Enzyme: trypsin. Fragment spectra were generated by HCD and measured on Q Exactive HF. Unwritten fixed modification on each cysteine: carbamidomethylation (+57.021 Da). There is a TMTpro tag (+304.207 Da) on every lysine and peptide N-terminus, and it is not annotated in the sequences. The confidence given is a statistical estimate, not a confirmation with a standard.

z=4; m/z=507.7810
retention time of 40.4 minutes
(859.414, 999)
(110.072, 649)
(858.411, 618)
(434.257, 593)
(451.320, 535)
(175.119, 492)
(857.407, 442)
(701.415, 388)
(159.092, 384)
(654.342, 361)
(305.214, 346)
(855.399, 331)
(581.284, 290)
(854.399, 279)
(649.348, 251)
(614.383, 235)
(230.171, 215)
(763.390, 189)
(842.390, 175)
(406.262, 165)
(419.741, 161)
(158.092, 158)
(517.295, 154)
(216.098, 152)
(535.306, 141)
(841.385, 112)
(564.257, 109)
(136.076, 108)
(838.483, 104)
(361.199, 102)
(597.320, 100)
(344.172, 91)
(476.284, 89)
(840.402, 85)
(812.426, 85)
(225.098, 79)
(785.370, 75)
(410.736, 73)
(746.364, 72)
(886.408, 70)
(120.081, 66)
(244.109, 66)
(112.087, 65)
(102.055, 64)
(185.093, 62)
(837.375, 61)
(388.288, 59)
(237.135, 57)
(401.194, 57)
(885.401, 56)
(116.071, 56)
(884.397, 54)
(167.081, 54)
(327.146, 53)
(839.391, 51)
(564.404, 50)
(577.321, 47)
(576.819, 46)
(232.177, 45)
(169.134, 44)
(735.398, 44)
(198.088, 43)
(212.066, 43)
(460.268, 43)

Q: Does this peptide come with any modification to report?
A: No.

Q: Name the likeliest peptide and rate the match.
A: ETNNLTNVHSYK
Confidence in the match: very strong

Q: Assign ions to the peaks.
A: 110.072: Imm-H; 434.257: b1+; 451.320: y1+; 701.415: y3+; 305.214: tag ion; 649.348: b3+; 614.383: y2+; 763.390: b4+; 406.262: a1+; 419.741: y4++; 517.295: b2-H2O+; 535.306: b2+; 136.076: Imm-Y; 410.736: y4-H2O++; 746.364: b4-NH3+; 102.055: Imm-E; 577.321: y7++ M+1; 576.819: y7++; 735.398: a4+; 460.268: y5-H2O++

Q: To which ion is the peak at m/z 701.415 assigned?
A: m/z 701.415 is identified as y3+, representing the last 3 residues (SYK), charge 1+.

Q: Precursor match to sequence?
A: The mass error is +0.8 ppm, as the calculated m/z is 507.7806.

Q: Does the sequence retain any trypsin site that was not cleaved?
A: No missed sites.